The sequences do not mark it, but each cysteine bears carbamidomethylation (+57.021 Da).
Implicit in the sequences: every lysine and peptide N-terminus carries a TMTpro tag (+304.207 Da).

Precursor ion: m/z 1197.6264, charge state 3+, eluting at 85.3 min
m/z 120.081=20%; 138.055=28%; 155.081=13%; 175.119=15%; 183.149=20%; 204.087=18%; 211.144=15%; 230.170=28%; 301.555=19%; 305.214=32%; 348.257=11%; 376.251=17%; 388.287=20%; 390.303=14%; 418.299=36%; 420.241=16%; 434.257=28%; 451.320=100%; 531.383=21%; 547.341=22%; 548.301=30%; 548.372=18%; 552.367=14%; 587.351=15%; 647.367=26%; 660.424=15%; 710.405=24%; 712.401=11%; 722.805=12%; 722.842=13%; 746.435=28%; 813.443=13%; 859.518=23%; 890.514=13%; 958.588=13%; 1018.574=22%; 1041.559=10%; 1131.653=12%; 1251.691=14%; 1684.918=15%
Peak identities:
451.320: y1 +K
552.367: y2 +T
712.401: y3 +C
813.443: y4 +T
1041.559: y6 +ID
1251.691: y8 +PI
418.299: b1 +L
531.383: b2 +L
660.424: b3 +E
890.514: b5 +ET
1018.574: b6 +Q
1131.653: b7 +L
390.303: a1
120.081: imm F
305.214: intact tag
Proposed peptide: LLEETQLDM[+15.9949]SEFDNLLQPIIDTCTK [high, 90%]
Modified residues: oxidation on M9 | Elemental formula: C144[13C]14H258N32[15N]4O53S2 | Error: +5.0 ppm | Share of listed intensity explained: 42% | Cleavages seen: 12 of 24 | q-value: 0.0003 | Precursor neutral mass: 3589.857 Da

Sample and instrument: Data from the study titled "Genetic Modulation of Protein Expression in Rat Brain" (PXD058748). Source organism: Rattus norvegicus. Sample details: material: whole brain. Proteins were cut into peptides with trypsin. Instrument and fragmentation method: Orbitrap Fusion, HCD.